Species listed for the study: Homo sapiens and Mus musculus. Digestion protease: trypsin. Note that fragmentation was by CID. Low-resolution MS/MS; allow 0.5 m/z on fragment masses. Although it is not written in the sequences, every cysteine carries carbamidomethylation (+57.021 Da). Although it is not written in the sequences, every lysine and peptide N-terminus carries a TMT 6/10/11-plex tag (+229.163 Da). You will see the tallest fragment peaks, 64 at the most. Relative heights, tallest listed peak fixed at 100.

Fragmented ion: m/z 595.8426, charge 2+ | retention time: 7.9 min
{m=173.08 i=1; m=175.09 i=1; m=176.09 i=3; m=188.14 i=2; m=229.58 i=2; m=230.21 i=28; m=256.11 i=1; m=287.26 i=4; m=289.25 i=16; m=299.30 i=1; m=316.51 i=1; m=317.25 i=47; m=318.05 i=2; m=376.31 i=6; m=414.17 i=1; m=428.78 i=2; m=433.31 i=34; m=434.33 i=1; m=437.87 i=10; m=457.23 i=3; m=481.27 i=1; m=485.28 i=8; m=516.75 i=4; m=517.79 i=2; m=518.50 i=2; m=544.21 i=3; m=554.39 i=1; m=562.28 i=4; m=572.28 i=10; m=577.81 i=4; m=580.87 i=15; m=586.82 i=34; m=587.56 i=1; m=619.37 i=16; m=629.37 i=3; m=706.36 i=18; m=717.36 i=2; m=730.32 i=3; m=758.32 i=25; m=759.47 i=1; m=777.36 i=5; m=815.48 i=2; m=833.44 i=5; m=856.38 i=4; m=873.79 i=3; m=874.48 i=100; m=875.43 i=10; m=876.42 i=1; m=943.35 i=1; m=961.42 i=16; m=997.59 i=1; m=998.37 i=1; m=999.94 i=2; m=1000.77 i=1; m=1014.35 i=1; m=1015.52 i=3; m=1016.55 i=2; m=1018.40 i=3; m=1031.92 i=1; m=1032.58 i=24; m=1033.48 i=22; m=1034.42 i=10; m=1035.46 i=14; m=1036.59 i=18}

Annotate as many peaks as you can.
289.25 (a1) | 317.25 (b1) | 376.31 (y1) | 433.31 (y2) | 434.33 (y2 isotope) | 437.87 (y7++) | 457.23 (a3) | 485.28 (b3) | 562.28 (y3) | 572.28 (b4) | 586.82 (precursor-H2O++) | 619.37 (y4) | 629.37 (b5) | 706.36 (y5) | 730.32 (a6) | 758.32 (b6) | 777.36 (y6) | 856.38 (y7-H2O) | 874.48 (y7) | 875.43 (y7 isotope)

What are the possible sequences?
SPASGEGK
Posterior probability: 0.99

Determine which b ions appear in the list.
b1, b3, b4, b5 and b6.